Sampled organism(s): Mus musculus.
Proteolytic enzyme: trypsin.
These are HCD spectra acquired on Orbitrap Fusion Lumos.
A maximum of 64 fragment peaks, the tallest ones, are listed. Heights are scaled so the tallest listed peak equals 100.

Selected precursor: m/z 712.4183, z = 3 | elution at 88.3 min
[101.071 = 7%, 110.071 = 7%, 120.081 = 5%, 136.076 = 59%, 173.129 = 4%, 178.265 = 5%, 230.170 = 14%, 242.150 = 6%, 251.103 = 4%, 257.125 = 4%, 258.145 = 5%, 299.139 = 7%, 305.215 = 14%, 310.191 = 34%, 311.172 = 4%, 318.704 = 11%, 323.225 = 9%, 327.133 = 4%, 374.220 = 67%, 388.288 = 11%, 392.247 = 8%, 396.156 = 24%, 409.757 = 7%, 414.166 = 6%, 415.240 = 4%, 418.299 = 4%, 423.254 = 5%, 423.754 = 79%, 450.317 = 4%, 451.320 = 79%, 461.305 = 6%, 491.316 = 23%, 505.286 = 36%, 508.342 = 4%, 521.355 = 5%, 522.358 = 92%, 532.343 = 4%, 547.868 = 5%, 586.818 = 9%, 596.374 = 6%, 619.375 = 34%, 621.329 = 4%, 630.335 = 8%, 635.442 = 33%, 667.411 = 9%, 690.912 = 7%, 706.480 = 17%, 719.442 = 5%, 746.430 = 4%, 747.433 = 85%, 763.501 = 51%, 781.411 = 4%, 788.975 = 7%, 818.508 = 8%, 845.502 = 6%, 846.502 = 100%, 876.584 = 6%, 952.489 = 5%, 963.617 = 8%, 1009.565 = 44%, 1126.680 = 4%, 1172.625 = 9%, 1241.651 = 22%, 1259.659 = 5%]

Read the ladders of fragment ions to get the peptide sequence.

The precursor at m/z 712.4183, charge 3+, has a neutral mass of 2134.233 Da.

y series, C-terminal residue first, counted from water plus a proton (19.018):
y1 451.320: +432.302 = K(+304.21)
y2 522.358: +71.038 = A
y3 635.442: +113.084 = L/I
y4 706.480: +71.038 = A
y5 763.501: +57.021 = G
y6 876.584: +113.083 = L/I
y7 963.617: +87.033 = S
y8 1126.680: +163.063 = Y
From the final y ion to the whole peptide (MH+): 1008.56 = a gap of unknown composition

b ladder (N-terminus first), start = proton (1.007):
b1 392.247: +391.240 = S with the terminal +304.21
b2 491.316: +99.069 = V
b3 619.375: +128.059 = Q
b4 747.433: +128.058 = Q
b5 846.502: +99.069 = V
b6 1009.565: +163.063 = Y
b7 1172.625: +163.060 = Y
b8 1259.659: +87.034 = S

The matched peptide is [TMTpro]-SVQQVYYSIGALAK[TMTpro], calculated mass 2134.228 Da. Note that the steps do not separate L from I.

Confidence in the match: 99%
Fragment ions: 451.320 (y1), 522.358 (y2), 635.442 (y3), 706.480 (y4), 763.501 (y5), 876.584 (y6), 963.617 (y7), 1126.680 (y8), 392.247 (b1), 491.316 (b2), 619.375 (b3), 747.433 (b4), 846.502 (b5), 1009.565 (b6), 1172.625 (b7), 1259.659 (b8), 1241.651 (b8-H2O), 719.442 (a4), 818.508 (a5), 242.150 (internal-IGA), 251.103 (internal-YS), 257.125 (internal-QQ), 258.145 (internal-SIG), 299.139 (internal-YY-CO), 327.133 (internal-YY), 396.156 (internal-YYS-H2O), 414.166 (internal-YYS), 101.071 (immonium Q), 136.076 (immonium Y), 305.215 (intact tag)